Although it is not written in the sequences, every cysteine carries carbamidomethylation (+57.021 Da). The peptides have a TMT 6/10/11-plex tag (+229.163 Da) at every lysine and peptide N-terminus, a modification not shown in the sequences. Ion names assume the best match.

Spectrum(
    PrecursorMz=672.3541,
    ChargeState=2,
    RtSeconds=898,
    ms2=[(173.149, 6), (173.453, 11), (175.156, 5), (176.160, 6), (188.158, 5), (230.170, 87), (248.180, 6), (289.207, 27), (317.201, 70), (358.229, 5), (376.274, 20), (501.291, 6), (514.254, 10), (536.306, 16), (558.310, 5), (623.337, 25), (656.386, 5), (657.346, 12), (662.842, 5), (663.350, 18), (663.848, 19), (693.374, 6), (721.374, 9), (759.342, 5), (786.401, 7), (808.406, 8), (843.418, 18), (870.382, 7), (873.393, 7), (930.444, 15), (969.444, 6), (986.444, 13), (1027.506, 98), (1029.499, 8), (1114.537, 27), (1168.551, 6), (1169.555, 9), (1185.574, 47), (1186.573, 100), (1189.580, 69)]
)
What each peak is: 1027.506 y7, 230.170 tag ion, 317.201 b1, 289.207 a1, 623.337 y3, 376.274 y1, 663.848 precursor-NH3++, 663.350 precursor-H2O++, 843.418 y5, 536.306 y2, 930.444 y6, 514.254 y7++, 721.374 b5, 808.406 b6, 786.401 y4, 693.374 a5, 501.291 b3, 558.310 b4
Putative peptide: SPSGYSCK
Match confidence: 0.99
PTMs: only the fixed ones | Elemental formula: C52[13C]8H96N12[15N]2O18S | Bond coverage: 7 of 7 | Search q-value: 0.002 | Residues the ladder does not order: none

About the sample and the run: Material from Arabidopsis thaliana was analysed. Recorded for this sample: material: seedling. Proteins were proteolysed with trypsin. The mass spectrometer used was Q Exactive, with HCD as the fragmentation method.